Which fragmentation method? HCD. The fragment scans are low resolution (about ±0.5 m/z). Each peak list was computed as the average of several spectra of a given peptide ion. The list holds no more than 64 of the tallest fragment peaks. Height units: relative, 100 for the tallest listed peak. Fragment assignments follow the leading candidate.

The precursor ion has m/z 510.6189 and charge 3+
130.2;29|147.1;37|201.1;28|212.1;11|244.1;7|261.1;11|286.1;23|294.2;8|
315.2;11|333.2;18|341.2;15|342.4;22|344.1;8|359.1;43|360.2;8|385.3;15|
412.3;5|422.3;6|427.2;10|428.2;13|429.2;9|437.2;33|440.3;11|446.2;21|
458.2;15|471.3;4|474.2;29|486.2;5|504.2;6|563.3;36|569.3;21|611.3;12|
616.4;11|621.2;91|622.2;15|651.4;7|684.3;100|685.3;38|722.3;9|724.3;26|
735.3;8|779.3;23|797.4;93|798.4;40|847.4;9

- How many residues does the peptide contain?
  14 residues.

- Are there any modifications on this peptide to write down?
  Nope.

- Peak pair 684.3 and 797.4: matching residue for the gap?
  The gap amounts to 113.1; the matching residue is leucine or isoleucine (L/I) at residue mass 113.1.

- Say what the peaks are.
  147.1,y1
212.1,b2-H2O
341.2,b3-H2O
359.1,b3
360.2,b3 iso1
428.2,a4
458.2,y4-H2O
563.3,y5
569.3,b5
684.3,b6
685.3,b6 iso1
779.3,b7-H2O
797.4,b7
798.4,b7 iso1

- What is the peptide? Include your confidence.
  {"TKEPLDLLGSSEIK": "99%"}

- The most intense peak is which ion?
  You are looking at b6 at m/z 684.3, which corresponds to the first 6 residues (TKEPLD), charge 1+.